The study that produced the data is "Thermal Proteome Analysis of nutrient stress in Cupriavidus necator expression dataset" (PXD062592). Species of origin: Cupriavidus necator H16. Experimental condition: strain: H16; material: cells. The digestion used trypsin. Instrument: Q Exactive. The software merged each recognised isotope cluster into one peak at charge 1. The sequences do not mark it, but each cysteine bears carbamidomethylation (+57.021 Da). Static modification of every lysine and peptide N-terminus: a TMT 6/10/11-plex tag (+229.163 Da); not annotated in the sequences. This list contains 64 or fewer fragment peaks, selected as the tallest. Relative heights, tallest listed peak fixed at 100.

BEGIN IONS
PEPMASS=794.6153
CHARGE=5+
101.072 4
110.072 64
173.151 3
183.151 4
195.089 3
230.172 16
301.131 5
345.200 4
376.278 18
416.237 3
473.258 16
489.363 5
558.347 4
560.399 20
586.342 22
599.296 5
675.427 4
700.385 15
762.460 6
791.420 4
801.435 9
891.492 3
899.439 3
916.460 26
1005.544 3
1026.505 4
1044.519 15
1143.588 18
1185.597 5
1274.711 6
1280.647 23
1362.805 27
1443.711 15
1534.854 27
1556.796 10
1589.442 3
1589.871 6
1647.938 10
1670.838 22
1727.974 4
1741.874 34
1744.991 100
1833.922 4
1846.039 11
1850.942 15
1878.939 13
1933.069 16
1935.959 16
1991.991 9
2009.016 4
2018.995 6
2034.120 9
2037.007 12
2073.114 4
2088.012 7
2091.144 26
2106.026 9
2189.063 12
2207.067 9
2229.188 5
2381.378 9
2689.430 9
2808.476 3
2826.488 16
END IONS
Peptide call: DAGINTDQVHYLNAHGTSTPLGDKNESDAIK
How sure: 99%
Formula: C162[13C]12H277N44[15N]3O58
Calculated monoisotopic mass: 3968.0484 Da
Mass error: -2.1 ppm
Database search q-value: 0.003
Protein's organism: Cupriavidus necator
Measured neutral mass: 3968.040 Da
Order not fixed by the main ion series: G22-D23, N25-E26
Peak labels:
376.278  y1
489.363  y2
560.399  y3
675.427  y4
762.460  y5
1005.544  y7
1362.805  y8
1534.854  y10
1647.938  y11
1744.991  y12
1846.039  y13
1933.069  y14
2034.120  y15
2091.144  y16
2689.430  y21
2826.488  y22
345.200  b1
416.237  b2
473.258  b3
586.342  b4
700.385  b5
801.435  b6
916.460  b7
1044.519  b8
1143.588  b9
1280.647  b10
1443.711  b11
1556.796  b12
1670.838  b13
1741.874  b14
1878.939  b15
1935.959  b16
2037.007  b17
1727.974  y12-NH3
2073.114  y16-H2O
2808.476  y22-H2O
899.439  b7-NH3
1026.505  b8-H2O
2018.995  b17-H2O
2106.026  b18-H2O
2207.067  b19-H2O
558.347  a4
1850.942  a15
2009.016  a17
195.089  int HG
301.131  int HY
101.072  imm(Q)
110.072  imm(H)
230.172  cleaved tag